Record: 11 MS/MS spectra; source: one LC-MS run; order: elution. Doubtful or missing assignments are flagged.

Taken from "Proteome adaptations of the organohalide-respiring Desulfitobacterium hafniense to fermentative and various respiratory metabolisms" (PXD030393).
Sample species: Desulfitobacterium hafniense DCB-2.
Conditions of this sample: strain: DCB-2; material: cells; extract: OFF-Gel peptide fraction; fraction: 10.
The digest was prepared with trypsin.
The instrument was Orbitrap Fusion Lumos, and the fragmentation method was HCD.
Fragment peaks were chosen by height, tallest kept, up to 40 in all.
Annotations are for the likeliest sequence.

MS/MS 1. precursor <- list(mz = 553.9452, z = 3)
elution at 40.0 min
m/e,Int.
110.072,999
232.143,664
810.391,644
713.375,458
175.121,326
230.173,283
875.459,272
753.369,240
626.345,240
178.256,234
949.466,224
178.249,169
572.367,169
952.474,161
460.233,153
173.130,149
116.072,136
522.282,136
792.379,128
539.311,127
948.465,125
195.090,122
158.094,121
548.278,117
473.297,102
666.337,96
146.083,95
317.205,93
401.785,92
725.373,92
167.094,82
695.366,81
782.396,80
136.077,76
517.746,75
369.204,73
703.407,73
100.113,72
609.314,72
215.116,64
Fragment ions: 175.121 is y1, 369.204 is y3, 539.311 is y5, 626.345 is y6, 713.375 is y7, 522.282 is b2, 609.314 is b3, 666.337 is b4, 753.369 is b5, 810.391 is b6, 517.746 is b8++, 158.094 is y1-NH3, 695.366 is y7-H2O, 792.379 is b6-H2O, 725.373 is a5, 782.396 is a6, 167.094 is int GH-CO, 195.090 is int GH, 110.072 is immonium H, 136.077 is immonium Y, 230.173 is whole tag
Shortlist:
* (+229.16)-YESGSGHSSGLGHR (almost certain, 98%)
Formula: C66[13C]4H107N22[15N]O24; Monoisotopic mass: 1658.7964 Da; Protein: Hornerin (HRNR, Q86YZ3); Neutral mass: 1658.814 Da; Peptide ends: one end was not made by the enzyme

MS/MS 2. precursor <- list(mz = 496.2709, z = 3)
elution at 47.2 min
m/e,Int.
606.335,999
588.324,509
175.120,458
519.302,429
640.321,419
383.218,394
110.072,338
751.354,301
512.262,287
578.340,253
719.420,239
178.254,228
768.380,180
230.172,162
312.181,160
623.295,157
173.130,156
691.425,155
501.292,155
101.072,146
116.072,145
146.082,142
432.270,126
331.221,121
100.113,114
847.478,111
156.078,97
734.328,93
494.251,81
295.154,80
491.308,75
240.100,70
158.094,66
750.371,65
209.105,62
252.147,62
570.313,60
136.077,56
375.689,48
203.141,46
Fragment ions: 175.120 is y1, 312.181 is y2, 383.218 is y3, 512.262 is y4, 640.321 is y5, 768.380 is y6, 331.221 is b1, 432.270 is b2, 519.302 is b3, 606.335 is b4, 719.420 is b5, 847.478 is b6, 158.094 is y1-NH3, 295.154 is y2-NH3, 494.251 is y4-H2O, 623.295 is y5-NH3, 750.371 is y6-H2O, 751.354 is y6-NH3, 375.689 is y6-H2O++, 501.292 is b3-H2O, 588.324 is b4-H2O, 491.308 is a3, 578.340 is a4, 691.425 is a5, 209.105 is int AH, 101.072 is immonium Q, 110.072 is immonium H, 230.172 is whole tag
Shortlist:
* (+229.16)-TTSSLQQEAHR (almost certain, 99%)
Formula: C58[13C]4H104N19[15N]O22; Monoisotopic mass: 1485.7739 Da; Protein: DNA topoisomerase 1 (topA, B8FRH3); Neutral mass: 1485.791 Da; Peptide ends: one end was not made by the enzyme

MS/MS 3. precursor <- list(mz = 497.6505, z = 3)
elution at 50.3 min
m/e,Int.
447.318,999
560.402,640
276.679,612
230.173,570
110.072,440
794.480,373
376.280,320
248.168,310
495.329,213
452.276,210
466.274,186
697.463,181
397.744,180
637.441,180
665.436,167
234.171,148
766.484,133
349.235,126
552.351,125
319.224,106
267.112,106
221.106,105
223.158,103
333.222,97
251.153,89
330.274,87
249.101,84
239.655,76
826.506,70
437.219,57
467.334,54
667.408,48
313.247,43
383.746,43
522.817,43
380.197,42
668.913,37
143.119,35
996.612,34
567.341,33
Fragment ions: 376.280 is y1, 447.318 is y2, 560.402 is y3, 697.463 is y4, 349.235 is y4++, 826.506 is y5, 996.612 is y7, 567.341 is y8++, 495.329 is b2, 248.168 is b2++, 552.351 is b3, 276.679 is b3++, 665.436 is b4, 333.222 is b4++, 794.480 is b5, 397.744 is b5++, 466.274 is b6++, 522.817 is b7++, 239.655 is b2-NH3++, 330.274 is a1, 467.334 is a2, 637.441 is a4, 766.484 is a5, 223.158 is int HL-CO, 249.101 is int EH-H2O, 251.153 is int HL, 267.112 is int EH, 380.197 is int LEH, 437.219 is int HGLE, 110.072 is immonium H, 230.173 is whole tag
Shortlist:
* (+229.16)-KHGLEHLAK(+229.16) (about even, 55%)
* K(+229.16)HGLEHLAK(+229.16) (about even, 40%)
Protein: Methylenetetrahydrofolate reductase (Dhaf_0077, B8FY41); Neutral mass: 1489.930 Da

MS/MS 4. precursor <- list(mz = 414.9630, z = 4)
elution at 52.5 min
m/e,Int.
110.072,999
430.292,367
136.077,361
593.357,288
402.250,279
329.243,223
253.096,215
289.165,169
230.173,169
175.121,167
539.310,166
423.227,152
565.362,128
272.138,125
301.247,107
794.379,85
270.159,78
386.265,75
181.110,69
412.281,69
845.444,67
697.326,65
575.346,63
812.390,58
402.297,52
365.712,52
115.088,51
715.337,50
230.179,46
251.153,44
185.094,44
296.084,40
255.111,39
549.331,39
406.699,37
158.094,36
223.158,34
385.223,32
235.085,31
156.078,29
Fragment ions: 175.121 is y1, 289.165 is y2, 402.250 is y3, 539.310 is y4, 270.159 is y4++, 812.390 is y6, 406.699 is y6++, 329.243 is b1, 430.292 is b2, 593.357 is b3, 365.712 is b4++, 845.444 is b5, 423.227 is b5++, 158.094 is y1-NH3, 272.138 is y2-NH3, 385.223 is y3-NH3, 412.281 is b2-H2O, 575.346 is b3-H2O, 301.247 is a1, 402.297 is a2, 565.362 is a3, 223.158 is int HL-CO, 251.153 is int HL, 253.096 is int HD, 110.072 is immonium H, 136.077 is immonium Y, 230.173 is whole tag
Shortlist:
* (+229.16)-VTYHDP(+15.99)C(+57.02)HLNR (more likely than not, 70%)
* (+229.16)-VTYHDPC(+57.02)H(+15.99)LNR (less likely, 5%)
Neutral mass: 1655.823 Da

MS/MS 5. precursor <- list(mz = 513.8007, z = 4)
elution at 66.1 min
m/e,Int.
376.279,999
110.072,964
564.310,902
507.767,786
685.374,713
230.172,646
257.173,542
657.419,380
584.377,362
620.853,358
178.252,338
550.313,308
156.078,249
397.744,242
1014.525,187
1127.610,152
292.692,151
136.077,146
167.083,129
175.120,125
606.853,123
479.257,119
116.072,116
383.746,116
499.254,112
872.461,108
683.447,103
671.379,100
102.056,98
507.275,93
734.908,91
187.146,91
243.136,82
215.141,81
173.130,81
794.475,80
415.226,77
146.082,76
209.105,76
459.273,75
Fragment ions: 376.279 is y1, 257.173 is y2++, 584.377 is y3, 292.692 is y3++, 683.447 is y4, 415.226 is b5++, 479.257 is b6++, 1014.525 is b7, 507.767 is b7++, 1127.610 is b8, 564.310 is b8++, 620.853 is b9++, 685.374 is b10++, 734.908 is b11++, 794.475 is y5-H2O, 397.744 is y5-H2O++, 499.254 is b7-NH3++, 209.105 is int AH, 215.141 is int IE-CO, 243.136 is int IE, 102.056 is immonium E, 110.072 is immonium H, 230.172 is whole tag
Shortlist:
* (+229.16)-RQ(+0.98)EANQGLIEVAHK(+229.16) (about even, 50%)
* (+229.16)-RQEAN(+0.98)QGLIEVAHK(+229.16) (about even, 40%)
Protein: Cobalamin (Vitamin B12) biosynthesis CbiX protein (Dhaf_1302, B8G240); Neutral mass: 2051.174 Da

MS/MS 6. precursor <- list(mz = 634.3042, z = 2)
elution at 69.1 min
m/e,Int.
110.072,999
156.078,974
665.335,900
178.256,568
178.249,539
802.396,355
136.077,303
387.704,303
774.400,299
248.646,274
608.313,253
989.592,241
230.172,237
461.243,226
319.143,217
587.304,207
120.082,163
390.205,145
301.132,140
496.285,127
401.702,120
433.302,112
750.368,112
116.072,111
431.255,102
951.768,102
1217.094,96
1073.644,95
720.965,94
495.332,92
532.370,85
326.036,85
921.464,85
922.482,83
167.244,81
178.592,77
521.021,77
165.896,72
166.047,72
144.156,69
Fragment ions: 156.078 is y1, 319.143 is y2, 390.205 is b1, 461.243 is b2, 608.313 is b3, 665.335 is b4, 802.396 is b5, 401.702 is b5++, 301.132 is y2-H2O, 774.400 is a5, 110.072 is immonium H, 120.082 is immonium F, 136.077 is immonium Y, 230.172 is whole tag
Shortlist:
* (+229.16)-C(+57.02)AFGHFYH (almost certain, 99%)
Formula: C57[13C]4H79N14[15N]O13S; Monoisotopic mass: 1266.5807 Da; Protein: Methyl-accepting chemotaxis sensory transducer (Dhaf_2177, B8FSK0); Neutral mass: 1266.594 Da; Peptide ends: one end was not made by the enzyme

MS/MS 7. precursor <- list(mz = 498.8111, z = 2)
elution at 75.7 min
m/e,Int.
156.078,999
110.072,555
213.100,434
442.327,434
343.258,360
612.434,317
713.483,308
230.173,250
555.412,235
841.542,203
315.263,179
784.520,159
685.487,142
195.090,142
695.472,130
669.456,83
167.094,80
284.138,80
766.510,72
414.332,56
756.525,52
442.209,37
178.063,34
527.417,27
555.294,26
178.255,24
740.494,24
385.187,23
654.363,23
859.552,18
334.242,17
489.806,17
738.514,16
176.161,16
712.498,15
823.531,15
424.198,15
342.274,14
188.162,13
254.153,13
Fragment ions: 156.078 is y1, 213.100 is y2, 284.138 is y3, 385.187 is y4, 442.209 is y5, 555.294 is y6, 654.363 is y7, 343.258 is b1, 442.327 is b2, 555.412 is b3, 612.434 is b4, 713.483 is b5, 784.520 is b6, 841.542 is b7, 195.090 is y2-H2O, 424.198 is y5-H2O, 695.472 is b5-H2O, 766.510 is b6-H2O, 823.531 is b7-H2O, 315.263 is a1, 414.332 is a2, 527.417 is a3, 685.487 is a5, 756.525 is a6, 489.806 is p-H2O++, 110.072 is immonium H, 230.173 is whole tag
Shortlist:
* (+229.16)-IVLGTAGH (almost certain, 99%)
Formula: C42[13C]4H78N11[15N]O12; Monoisotopic mass: 995.5967 Da; Protein: Selenocysteine-specific elongation factor (Dhaf_4266, B8FUK1); Neutral mass: 995.608 Da; Peptide ends: one end was not made by the enzyme

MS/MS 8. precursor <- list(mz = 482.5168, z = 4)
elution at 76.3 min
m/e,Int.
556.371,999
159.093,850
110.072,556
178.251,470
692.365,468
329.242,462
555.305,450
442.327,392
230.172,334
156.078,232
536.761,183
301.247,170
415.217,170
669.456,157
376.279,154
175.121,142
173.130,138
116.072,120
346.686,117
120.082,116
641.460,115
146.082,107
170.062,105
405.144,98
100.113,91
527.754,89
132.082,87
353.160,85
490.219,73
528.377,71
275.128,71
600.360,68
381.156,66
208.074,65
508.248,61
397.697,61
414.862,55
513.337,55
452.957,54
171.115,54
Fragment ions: 175.121 is y1, 555.305 is y5, 692.365 is y6, 346.686 is y6++, 415.217 is y7++, 508.248 is y9++, 536.761 is y10++, 329.242 is b1, 442.327 is b2, 556.371 is b3, 669.456 is b4, 527.754 is y10-H2O++, 301.247 is a1, 528.377 is a3, 641.460 is a4, 171.115 is int VA, 275.128 is int HH, 381.156 is int GADH, 110.072 is immonium H, 159.093 is immonium W, 230.172 is whole tag
Shortlist:
* (+229.16)-VINIWGADHHGH(+15.99)VAR (more likely than not, 70%)
Neutral mass: 1926.038 Da

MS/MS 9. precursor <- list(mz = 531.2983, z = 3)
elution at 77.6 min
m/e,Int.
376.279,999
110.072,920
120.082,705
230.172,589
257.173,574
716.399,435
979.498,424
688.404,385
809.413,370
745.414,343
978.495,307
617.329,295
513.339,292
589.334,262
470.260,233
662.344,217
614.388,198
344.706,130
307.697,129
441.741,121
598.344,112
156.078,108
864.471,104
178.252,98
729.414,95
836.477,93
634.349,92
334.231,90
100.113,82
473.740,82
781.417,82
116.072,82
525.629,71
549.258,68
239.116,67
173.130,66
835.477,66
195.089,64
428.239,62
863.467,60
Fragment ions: 376.279 is y1, 513.339 is y2, 257.173 is y2++, 614.388 is y3, 307.697 is y3++, 729.414 is y4, 470.260 is b2, 617.329 is b3, 716.399 is b4, 863.467 is b5, 978.495 is b6, 589.334 is a3, 688.404 is a4, 835.477 is a5, 239.116 is int TH, 110.072 is immonium H, 120.082 is immonium F, 230.172 is whole tag
Shortlist:
* (+229.16)-SH(+15.99)FVFDTHK(+229.16) (more likely than not, 75%)
Neutral mass: 1590.873 Da

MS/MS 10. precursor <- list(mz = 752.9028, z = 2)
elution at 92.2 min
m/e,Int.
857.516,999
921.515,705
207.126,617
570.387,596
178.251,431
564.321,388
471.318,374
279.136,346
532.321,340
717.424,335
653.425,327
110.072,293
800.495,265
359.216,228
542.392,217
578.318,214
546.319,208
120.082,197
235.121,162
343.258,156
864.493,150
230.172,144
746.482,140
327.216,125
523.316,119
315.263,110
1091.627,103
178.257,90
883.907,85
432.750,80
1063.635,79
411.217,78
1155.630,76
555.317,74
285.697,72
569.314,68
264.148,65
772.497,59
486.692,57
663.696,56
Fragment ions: 279.136 is y2, 343.258 is b1, 471.318 is b2, 570.387 is b3, 717.424 is b4, 864.493 is b5, 921.515 is b6, 1155.630 is b8, 578.318 is b8++, 653.425 is b4-CH4SO, 800.495 is b5-CH4SO, 857.516 is b6-CH4SO, 1091.627 is b8-CH4SO, 569.314 is b8-H2O++, 315.263 is a1, 542.392 is a3, 207.126 is int PH-CO, 235.121 is int PH, 110.072 is immonium H, 120.082 is immonium F, 230.172 is whole tag
Shortlist:
* (+229.16)-IQVM(+15.99)FGPHAPY (almost certain, 99%)
Formula: C68[13C]4H106N15[15N]O17S; Monoisotopic mass: 1503.7747 Da; Protein: 5-methylthioadenosine/S-adenosylhomocysteine deaminase (mtaD, B8FRL9); Neutral mass: 1503.791 Da; Peptide ends: one end was not made by the enzyme

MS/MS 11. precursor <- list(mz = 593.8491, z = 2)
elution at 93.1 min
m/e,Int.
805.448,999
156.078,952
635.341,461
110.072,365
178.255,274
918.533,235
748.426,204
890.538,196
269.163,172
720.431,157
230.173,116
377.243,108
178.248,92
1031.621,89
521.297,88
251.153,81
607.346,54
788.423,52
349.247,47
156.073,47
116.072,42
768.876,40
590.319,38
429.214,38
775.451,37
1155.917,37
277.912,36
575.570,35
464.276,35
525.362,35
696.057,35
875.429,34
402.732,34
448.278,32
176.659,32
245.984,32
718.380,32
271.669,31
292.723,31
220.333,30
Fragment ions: 156.078 is y1, 269.163 is y2, 377.243 is b1, 464.276 is b2, 521.297 is b3, 635.341 is b4, 748.426 is b5, 805.448 is b6, 918.533 is b7, 1031.621 is b8, 251.153 is y2-H2O, 788.423 is b6-NH3, 349.247 is a1, 607.346 is a4, 720.431 is a5, 890.538 is a7, 110.072 is immonium H, 230.173 is whole tag
Shortlist:
* (+229.16)-FSGNLGILH (almost certain, 99%)
Formula: C52[13C]4H88N13[15N]O14; Monoisotopic mass: 1185.6709 Da; Protein: Molybdopterin oxidoreductase (Dhaf_4573, B8FWS6); Neutral mass: 1185.684 Da; Peptide ends: one end was not made by the enzyme